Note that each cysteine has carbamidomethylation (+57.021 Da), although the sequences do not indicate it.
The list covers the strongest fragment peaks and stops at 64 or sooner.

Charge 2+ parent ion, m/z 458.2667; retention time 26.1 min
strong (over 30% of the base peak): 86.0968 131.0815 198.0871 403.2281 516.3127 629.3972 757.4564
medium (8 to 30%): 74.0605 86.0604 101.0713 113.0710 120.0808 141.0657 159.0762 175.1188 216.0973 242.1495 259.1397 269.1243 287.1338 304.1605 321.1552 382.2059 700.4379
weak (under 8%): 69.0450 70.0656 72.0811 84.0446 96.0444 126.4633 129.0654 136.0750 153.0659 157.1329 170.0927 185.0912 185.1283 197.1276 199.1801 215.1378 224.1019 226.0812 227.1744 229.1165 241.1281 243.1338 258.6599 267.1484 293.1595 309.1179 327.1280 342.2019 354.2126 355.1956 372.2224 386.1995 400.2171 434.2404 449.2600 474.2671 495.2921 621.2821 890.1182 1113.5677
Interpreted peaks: 516.31 is y4, 629.40 is y5, 757.46 is y7, 403.23 is y3, 86.10 is immonium L/I, 131.08 is a2, 198.09 is b3-H2O, 159.08 is b2, 175.12 is y1, 287.13 is b4, 700.44 is y6, 304.16 is y2, 101.07 is GA-CO internal, 259.14 is a4, 141.07 is b2-H2O, 216.10 is b3, 382.21 is b5-H2O, 74.06 is immonium T, 269.12 is b4-H2O, 242.15 is GAL internal, 227.17 is LL internal, 72.08 is immonium V, 199.18 is LL-CO internal, 449.26 is precursor-H2O++, 372.22 is a5, 129.07 is GA internal, 400.22 is b5, 386.20 is y3-NH3, 495.29 is b6-H2O, 84.04 is immonium E-H2O, 157.13 is AL-CO internal, 185.13 is AL internal, 258.66 is y4++, 342.20 is LVE internal, 229.12 is VE internal
Proposed sequence: GTGALLVER
Conf.: very high
Mods: none
Chemical formula: C39H70N12O13
Calculated monoisotopic mass: 914.5185 Da
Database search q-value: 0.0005
Protein: Glucosamine 6-phosphate N-acetyltransferase (SMACR_06815, A0A8S8ZI87)
Protein positions: 88-96
Taxon: Sordaria macrospora
Residues the ladder does not order: G1-T2

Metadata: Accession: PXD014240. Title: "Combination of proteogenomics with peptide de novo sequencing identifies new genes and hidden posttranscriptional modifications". Biological source: Sordaria macrospora. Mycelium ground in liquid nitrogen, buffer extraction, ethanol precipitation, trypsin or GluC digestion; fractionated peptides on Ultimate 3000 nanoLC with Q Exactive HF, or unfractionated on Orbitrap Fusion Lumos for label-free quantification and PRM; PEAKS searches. Sample conditions: strain: R19027 (wild type); genotype: wild type; genome: PRJNA391581; material: mycelium; time: 7 days; medium: BMM liquid medium; method: trypsin digestion, pH 8. Digested with trypsin.